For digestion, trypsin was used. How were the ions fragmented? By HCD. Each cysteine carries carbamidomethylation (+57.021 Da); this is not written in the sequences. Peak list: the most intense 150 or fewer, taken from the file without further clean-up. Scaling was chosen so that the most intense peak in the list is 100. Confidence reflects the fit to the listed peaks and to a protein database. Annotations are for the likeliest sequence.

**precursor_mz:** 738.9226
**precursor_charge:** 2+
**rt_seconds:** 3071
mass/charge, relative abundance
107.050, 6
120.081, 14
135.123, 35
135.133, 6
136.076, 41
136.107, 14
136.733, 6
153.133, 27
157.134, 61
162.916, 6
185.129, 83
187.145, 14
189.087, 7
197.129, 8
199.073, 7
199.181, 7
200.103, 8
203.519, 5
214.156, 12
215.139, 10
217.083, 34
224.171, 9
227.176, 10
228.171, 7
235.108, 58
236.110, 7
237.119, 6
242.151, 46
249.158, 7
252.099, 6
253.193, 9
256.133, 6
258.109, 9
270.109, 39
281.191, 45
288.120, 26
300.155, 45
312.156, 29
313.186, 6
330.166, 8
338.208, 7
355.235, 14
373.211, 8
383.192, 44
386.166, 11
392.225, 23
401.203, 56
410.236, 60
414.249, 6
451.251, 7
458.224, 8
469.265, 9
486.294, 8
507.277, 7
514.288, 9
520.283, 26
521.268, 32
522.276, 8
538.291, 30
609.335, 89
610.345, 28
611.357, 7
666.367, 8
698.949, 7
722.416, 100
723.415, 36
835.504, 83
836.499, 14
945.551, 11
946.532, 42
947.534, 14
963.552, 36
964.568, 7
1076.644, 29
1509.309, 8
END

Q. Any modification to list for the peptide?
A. Yes, this peptide has a heavy SILAC label on K14.

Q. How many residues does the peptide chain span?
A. Length: 14 residues.

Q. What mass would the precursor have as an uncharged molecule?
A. It is 1475.831 Da, since (m/z − 1.00728) × 2 gives that value.

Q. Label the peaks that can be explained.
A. 153.13: y1 | 224.17: y2 | 281.19: y3 | 410.24: y4 | 538.29: y5 | 609.34: y6 | 722.42: y7 | 835.50: y8 | 963.55: y9 | 1076.64: y10 | 185.13: b2 | 300.16: b3 | 401.20: b4 | 514.29: b5 | 135.12: y1-18 | 136.11: y1-17 | 392.23: y4-18 | 520.28: y5-18 | 521.27: y5-17 | 945.55: y9-18 | 946.53: y9-17 | 383.19: b4-18 | 157.13: a2 | 373.21: a4 | 486.29: a5 | 187.15: TL-28 internal | 189.09: DT-28 internal | 197.13: TL-18 internal | 199.07: DT-18 internal | 199.18: IL-28 internal | 200.10: AQ internal | 214.16: LQ-28 internal | 215.14: TL internal | 217.08: DT internal | 227.18: IL internal | 242.15: LQ internal | 258.11: QE internal | 270.11: ADT-18 internal | 288.12: ADT internal | 312.16: DTL-18 internal | 313.19: LAQ internal | 330.17: DTL internal | 355.24: LQI internal | 386.17: AQEG internal | 458.22: DTLQ internal | 522.28: y5-17 isotope | 723.42: y7 isotope | 947.53: y9-17 isotope

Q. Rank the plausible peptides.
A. LADTLQILAQEGAK[Label:13C(6)], probability 99%

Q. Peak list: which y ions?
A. y1, y2, y3, y4, y5, y6, y7, y8, y9 and y10.

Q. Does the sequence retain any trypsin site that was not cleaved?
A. No, none.

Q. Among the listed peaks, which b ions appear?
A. b2, b3, b4 and b5.

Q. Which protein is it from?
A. Glutathione hydrolase 1 proenzyme (Ggt1, Q60928), residues 212 to 225.